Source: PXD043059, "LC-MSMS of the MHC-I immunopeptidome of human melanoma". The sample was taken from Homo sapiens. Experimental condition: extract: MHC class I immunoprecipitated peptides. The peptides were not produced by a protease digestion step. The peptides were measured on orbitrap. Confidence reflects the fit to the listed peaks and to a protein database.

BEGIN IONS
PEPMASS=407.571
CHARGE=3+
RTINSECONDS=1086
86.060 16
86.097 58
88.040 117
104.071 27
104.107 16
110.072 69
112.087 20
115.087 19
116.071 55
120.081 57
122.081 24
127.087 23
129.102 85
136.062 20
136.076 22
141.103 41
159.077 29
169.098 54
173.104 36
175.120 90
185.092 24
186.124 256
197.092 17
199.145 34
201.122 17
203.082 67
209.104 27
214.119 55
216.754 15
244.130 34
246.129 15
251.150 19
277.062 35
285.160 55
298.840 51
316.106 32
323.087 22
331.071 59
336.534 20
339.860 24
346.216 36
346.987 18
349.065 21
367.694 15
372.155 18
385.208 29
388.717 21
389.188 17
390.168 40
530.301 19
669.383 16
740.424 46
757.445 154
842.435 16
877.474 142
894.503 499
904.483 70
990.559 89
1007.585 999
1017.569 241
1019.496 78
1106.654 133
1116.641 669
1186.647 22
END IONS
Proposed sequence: NVIHARQQVR
Certainty: 99%
PTMs: none
Formula: C51H89N21O14
Monoisotopic mass: 1219.6898 Da
Backbone bonds with an ion: 6 of 9
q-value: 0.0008
Stretches of unproven order: A5-R6, Q7-V9
Peaks accounted for:
1007.585: y8
894.503: y7
186.124: a2
757.445: y6
877.474: y7-NH3
1106.654: y9
175.120: y1
990.559: y8-NH3
110.072: H immonium
86.097: L/I immonium
214.119: b2
298.840: y7 3+
209.104: int HA
112.087: R-NH3 immonium
336.534: y8 3+
251.150: int IH
530.301: y4
197.092: b2-NH3
669.383: y5-NH3